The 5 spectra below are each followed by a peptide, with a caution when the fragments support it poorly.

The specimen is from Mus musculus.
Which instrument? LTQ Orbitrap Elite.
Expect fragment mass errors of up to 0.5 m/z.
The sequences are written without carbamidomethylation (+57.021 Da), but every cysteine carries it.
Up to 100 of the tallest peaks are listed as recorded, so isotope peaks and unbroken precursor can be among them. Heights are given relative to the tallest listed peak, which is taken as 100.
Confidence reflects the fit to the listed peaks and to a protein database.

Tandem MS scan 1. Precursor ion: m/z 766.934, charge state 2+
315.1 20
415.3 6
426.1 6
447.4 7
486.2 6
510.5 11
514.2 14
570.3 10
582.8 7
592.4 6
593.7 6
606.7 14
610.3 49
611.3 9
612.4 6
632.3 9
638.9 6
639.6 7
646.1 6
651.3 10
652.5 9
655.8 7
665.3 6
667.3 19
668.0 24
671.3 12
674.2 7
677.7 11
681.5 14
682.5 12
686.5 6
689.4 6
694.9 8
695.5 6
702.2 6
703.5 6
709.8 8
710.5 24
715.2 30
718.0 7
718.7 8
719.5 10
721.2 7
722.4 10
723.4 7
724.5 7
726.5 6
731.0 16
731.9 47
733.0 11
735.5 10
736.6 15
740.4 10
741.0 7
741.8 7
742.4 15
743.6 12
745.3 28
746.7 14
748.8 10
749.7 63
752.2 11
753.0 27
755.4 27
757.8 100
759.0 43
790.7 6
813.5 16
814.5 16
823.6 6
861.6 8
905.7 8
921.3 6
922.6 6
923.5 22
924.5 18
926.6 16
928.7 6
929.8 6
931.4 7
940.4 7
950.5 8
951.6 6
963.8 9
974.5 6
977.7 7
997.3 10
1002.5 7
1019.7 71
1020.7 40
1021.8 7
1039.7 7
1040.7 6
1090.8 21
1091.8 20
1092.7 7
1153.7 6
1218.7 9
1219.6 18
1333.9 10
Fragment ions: none made
Ranked matches: not identified

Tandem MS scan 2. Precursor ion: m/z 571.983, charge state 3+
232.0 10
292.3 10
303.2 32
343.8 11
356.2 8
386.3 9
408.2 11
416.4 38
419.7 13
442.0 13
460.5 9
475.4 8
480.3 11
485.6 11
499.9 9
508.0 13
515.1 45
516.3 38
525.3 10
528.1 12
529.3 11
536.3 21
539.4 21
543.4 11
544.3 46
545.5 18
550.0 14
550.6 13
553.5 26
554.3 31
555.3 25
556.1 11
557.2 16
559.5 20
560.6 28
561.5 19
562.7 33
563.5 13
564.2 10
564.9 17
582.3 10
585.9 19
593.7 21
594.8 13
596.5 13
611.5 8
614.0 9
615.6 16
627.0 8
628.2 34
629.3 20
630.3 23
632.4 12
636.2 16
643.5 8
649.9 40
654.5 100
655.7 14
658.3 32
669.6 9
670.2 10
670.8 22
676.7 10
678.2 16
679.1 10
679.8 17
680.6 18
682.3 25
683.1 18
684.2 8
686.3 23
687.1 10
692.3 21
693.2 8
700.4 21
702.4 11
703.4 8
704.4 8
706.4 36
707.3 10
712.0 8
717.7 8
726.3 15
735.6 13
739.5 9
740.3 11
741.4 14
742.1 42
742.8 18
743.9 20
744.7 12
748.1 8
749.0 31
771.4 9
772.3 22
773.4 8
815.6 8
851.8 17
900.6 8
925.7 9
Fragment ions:
| m/z | ion |
|---|---|
| 232.0 | y2+ +GR |
| 303.2 | y3+ +A |
| 416.4 | y4+ +I |
| 544.3 | y5+ +Q |
| 643.5 | y6+ +V |
| 700.4 | y7+ +G |
| 771.4 | y8+ +A |
| 386.3 | y8++ |
| 900.6 | y9+ +E |
| 515.1 | y10++ +K |
| 628.2 | y12++ +LI |
| 749.0 | y14++ +LE |
| 686.3 | b6+ |
| 508.0 | b9++ +KEA |
| 536.3 | b10++ +G |
| 585.9 | b11++ +V |
| 649.9 | b12++ +Q |
| 706.4 | b13++ +I |
| 742.1 | b14++ +A |
| 545.5 | y5+ M+1 |
| 687.1 | b6+ M+1 |
Ranked matches:
- GCLELIKEAGVQIAGR - 99%
Monoisotopic mass: 1712.9243 Da
Order not shown by the fragments: G1-C2, L3-E4, G15-R16

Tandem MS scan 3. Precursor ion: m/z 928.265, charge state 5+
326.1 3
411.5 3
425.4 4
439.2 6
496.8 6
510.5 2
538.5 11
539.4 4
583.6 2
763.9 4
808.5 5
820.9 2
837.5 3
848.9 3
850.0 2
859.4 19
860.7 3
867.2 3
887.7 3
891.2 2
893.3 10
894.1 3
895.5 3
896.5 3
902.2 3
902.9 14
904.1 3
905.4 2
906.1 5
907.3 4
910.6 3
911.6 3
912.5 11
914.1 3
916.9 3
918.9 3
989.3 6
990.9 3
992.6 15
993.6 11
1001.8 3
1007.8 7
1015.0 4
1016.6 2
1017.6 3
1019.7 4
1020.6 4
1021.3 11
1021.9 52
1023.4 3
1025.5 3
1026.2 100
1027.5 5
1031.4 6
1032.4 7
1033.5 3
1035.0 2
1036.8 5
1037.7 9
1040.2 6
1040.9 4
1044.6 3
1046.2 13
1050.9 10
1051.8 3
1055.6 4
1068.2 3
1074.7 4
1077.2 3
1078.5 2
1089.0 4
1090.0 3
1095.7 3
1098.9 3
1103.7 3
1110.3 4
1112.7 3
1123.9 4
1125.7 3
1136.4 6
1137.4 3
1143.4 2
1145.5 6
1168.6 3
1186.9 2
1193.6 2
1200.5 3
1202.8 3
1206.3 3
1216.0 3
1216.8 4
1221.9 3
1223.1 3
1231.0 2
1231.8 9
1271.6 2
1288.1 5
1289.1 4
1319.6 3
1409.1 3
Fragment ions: none made
Ranked matches: unassigned

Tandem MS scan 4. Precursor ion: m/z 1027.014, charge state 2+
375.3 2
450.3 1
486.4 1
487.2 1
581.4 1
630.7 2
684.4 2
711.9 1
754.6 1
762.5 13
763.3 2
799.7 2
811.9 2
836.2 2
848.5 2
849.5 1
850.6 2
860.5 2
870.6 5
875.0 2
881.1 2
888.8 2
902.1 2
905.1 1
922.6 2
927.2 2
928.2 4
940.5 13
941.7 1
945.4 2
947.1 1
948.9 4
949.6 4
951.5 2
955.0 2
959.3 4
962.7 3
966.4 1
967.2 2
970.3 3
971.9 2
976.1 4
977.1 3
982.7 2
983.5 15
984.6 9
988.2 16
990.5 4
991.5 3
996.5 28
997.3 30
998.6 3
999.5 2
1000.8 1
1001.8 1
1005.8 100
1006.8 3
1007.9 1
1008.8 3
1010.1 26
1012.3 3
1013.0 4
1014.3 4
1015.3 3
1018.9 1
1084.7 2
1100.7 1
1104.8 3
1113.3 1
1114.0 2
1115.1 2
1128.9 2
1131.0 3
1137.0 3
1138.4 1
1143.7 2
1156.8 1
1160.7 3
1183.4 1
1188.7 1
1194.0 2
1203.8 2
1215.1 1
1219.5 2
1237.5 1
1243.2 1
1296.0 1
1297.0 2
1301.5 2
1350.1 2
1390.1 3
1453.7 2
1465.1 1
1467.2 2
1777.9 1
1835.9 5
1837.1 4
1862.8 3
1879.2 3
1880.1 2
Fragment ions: none made
Ranked matches: unidentified

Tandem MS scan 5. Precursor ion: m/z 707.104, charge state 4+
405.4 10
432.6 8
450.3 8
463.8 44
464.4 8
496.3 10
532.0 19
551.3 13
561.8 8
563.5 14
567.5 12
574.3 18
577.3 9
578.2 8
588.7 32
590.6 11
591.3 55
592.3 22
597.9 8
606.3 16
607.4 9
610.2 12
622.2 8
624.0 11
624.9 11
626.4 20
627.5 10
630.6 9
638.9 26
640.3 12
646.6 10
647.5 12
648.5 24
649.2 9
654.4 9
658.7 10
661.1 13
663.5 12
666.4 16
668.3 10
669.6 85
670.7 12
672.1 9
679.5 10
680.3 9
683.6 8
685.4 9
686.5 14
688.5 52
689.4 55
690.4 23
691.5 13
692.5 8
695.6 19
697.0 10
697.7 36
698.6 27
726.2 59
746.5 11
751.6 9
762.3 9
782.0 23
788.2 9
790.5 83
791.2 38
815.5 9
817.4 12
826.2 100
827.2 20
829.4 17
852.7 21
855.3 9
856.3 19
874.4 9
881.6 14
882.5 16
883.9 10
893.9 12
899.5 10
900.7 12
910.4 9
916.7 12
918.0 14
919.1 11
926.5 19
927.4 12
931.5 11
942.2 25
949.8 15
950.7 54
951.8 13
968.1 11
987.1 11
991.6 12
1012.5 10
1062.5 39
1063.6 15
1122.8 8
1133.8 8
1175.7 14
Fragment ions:
| m/z | ion |
|---|---|
| 829.4 | y7+ |
| 926.5 | y8+ +P |
| 463.8 | y8++ |
| 561.8 | y10++ +PV |
| 726.2 | y13++ +LSK |
| 790.5 | y14++ +E |
| 826.2 | y15++ +A |
| 918.0 | y17++ +AL |
| 991.6 | b8+ |
| 1062.5 | b9+ +A |
| 532.0 | b9++ |
| 1175.7 | b10+ +L |
| 624.0 | b11++ +A |
| 688.5 | b12++ +E |
| 852.7 | b15++ +LSK |
| 950.7 | b17++ +PV |
| 588.7 | b10++ or y16+++ |
| 669.6 | y12++ or y6+ |
| 927.4 | y8+ M+1 |
| 1063.6 | b9+ M+1 |
Ranked matches:
- YPSHDYDIALAELSKPVPCTNAVHK - 99%
Monoisotopic mass: 2824.3854 Da
Order not shown by the fragments: Y1-I8, L13-K15, P16-V17, C19-K25